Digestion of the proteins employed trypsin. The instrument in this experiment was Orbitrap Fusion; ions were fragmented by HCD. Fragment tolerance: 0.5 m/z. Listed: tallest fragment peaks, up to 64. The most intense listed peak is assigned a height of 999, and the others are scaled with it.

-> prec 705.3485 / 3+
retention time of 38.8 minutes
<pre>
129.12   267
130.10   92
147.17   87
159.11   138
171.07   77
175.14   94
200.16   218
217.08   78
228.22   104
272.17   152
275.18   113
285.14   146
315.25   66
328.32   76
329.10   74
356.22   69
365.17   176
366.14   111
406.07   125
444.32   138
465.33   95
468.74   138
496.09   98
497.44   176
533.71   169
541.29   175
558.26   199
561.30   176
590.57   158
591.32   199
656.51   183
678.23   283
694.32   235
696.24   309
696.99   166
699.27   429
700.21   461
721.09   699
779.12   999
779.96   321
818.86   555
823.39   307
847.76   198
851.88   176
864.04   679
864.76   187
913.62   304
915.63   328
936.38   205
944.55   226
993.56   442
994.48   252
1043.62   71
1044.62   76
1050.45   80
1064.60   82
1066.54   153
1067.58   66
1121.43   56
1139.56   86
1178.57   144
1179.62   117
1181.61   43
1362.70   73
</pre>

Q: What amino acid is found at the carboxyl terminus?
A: The residue is lysine (K).

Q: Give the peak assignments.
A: 147.17 = y1; 217.08 = y3²⁺; 694.32 = y5; 823.39 = y6; 497.44 = y8²⁺; 1064.60 = y9; 1362.70 = y12; 779.12 = y14²⁺; 315.25 = b2; 444.32 = b3; 558.26 = b4; 328.32 = b5²⁺; 1050.45 = b9; 1121.43 = b10; 129.12 = y1-H2O; 285.14 = y2-H2O; 541.29 = b4-NH3; 468.74 = b8²⁺ or y7²⁺; 561.30 = b10²⁺ or y4-H2O; 936.38 = y7 or b8; 993.56 = y8 or y17²⁺; 1178.57 = y10 or b11; 699.27 = precursor-H2O³⁺; 159.11 = imm. W

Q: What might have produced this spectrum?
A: KWENPPPSNAGLEDFERK [secure]